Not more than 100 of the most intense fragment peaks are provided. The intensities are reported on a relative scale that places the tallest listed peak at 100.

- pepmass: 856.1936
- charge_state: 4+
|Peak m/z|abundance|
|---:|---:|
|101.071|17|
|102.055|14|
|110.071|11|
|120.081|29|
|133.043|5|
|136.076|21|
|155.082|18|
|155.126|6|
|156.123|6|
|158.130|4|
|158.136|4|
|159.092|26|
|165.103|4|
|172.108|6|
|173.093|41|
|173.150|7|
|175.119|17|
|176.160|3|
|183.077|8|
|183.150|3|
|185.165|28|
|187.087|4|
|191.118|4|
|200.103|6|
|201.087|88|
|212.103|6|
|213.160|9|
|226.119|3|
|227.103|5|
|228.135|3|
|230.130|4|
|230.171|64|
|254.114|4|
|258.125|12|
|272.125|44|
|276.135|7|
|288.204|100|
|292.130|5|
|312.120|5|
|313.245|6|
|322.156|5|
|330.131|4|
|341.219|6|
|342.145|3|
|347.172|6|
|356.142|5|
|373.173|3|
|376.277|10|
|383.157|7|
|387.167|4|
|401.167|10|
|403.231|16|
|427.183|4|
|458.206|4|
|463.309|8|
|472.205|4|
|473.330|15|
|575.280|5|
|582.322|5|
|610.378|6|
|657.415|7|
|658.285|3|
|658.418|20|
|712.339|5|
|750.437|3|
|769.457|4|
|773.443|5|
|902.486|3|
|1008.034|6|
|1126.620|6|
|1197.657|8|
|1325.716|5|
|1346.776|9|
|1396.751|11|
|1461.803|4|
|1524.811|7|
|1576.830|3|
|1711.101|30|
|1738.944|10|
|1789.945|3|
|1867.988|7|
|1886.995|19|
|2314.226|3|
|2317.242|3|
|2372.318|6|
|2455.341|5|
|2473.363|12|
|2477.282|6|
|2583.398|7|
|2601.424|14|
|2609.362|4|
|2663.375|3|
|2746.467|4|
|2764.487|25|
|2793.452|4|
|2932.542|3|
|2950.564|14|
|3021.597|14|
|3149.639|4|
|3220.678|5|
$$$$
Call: AEAEAWYQTK[TMT6plex]FETLQAQAGK[TMT6plex]HGDDLR
Reliability: secure, 99%
Modified residues: a TMT 6/10/11-plex tag on K10 and a TMT 6/10/11-plex tag on K20; Chemical formula: C146[13C]8H235N39[15N]2O47; Share of listed intensity explained: 69%; Bonds covered: 21 of 25; Protein's organism: Homo sapiens; Neutral mass: 3420.745 Da; Order not fixed by the main ion series: A1-E2, T13-L14, G19-K20, G22-D23
Fragment matches:
101.071,imm Q
102.055,imm E
110.071,imm H
120.081,imm F
136.076,imm Y
159.092,imm W
172.108,internal QA-CO
173.093,a2
175.119,y1
183.077,b2-H2O
200.103,internal QA
201.087,b2
230.130,internal AW-CO
230.171,cleaved tag
254.114,b3-H2O
258.125,internal AW
272.125,b3
288.204,y2
292.130,internal YQ
312.120,internal EAE-H2O
330.131,internal EAE
373.173,a4
383.157,b4-H2O
387.167,internal EAW
401.167,b4
403.231,y3
458.206,internal AEAW
472.205,b5
575.280,y5
658.285,b6
712.339,y6
750.437,internal YQTK[TMT6plex]
1008.034,y16++
1126.620,y8
1197.657,y9
1325.716,y10
1396.751,y11
1524.811,y12
1738.944,y14
1867.988,y15
2372.318,y17
2455.341,y18-H2O
2473.363,y18
2583.398,y19-H2O
2601.424,y19
2746.467,y20-H2O
2764.487,y20
2932.542,y21-H2O
2950.564,y21
3021.597,y22

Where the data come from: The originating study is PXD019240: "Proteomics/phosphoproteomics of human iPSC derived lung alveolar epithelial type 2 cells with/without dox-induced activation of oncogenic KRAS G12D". Organism(s): Homo sapiens. Recorded for this sample: strain: iPSC line with NKX2-1 GFP and SFTPC tdTomato reporters; material: iPSC-derived alveolar epithelial type 2 cells; genotype: doxycycline-inducible KRAS G12D in AAVS1; extract: whole proteome; tmt mix: doxycycline vs vehicle. Protein cleavage by trypsin. Mass spectrometer used: Q Exactive HF-X. Multiply charged fragments may be listed at their singly charged m/z, since the data were charge-deconvoluted.